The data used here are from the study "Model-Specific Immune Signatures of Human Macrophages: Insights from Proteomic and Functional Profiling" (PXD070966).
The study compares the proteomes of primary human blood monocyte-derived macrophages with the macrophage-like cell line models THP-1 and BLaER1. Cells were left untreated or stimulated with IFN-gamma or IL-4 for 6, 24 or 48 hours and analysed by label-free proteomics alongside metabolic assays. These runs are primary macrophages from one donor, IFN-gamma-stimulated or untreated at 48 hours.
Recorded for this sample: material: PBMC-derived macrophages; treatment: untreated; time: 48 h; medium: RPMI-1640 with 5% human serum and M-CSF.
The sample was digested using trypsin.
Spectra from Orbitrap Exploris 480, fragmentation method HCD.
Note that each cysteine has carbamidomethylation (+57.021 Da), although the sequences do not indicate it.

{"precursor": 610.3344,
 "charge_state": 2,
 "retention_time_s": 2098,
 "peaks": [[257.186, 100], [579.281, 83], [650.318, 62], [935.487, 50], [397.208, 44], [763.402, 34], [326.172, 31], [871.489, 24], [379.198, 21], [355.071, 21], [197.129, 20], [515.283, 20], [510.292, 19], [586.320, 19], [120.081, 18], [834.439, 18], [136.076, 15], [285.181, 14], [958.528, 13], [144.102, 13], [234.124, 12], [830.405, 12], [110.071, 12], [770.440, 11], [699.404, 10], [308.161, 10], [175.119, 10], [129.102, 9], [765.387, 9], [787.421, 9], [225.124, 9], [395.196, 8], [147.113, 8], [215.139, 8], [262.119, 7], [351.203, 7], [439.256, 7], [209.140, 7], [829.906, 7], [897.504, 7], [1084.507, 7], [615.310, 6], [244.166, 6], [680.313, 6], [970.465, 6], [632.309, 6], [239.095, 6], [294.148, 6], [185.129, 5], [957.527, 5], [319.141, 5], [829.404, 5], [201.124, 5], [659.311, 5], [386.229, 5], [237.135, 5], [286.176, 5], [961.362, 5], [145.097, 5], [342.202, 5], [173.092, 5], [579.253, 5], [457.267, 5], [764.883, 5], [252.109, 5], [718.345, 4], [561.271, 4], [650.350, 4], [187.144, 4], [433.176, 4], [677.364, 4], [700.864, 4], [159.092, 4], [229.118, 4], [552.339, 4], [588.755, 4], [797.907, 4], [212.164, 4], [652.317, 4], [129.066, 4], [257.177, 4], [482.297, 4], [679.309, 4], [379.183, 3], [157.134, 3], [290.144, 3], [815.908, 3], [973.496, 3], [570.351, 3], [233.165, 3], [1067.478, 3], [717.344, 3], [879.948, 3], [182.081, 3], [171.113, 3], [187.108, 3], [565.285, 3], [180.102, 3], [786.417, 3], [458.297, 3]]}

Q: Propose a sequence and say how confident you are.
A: EIITLAPSTM[+15.9949]K
Confidence: almost certain

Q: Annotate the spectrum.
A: 129.102 (y1-H2O), 147.113 (y1), 215.139 (a2), 225.124 (b2-H2O), 286.176 (TLA internal), 290.144 (y5++), 294.148 (y2), 395.196 (y3), 433.176 (PSTM[+15.9949] internal), 439.256 (b4-H2O), 457.267 (b4), 515.283 (y5-CH4SO), 552.339 (b5-H2O), 561.271 (y5-H2O), 570.351 (b5), 579.281 (y5), 586.320 (y6-CH4SO), 632.309 (y6-H2O), 650.318 (y6), 699.404 (y7-CH4SO), 763.402 (y7)

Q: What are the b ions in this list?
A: b4 and b5.

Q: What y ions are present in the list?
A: y1, y2, y3, y5, y6 and y7.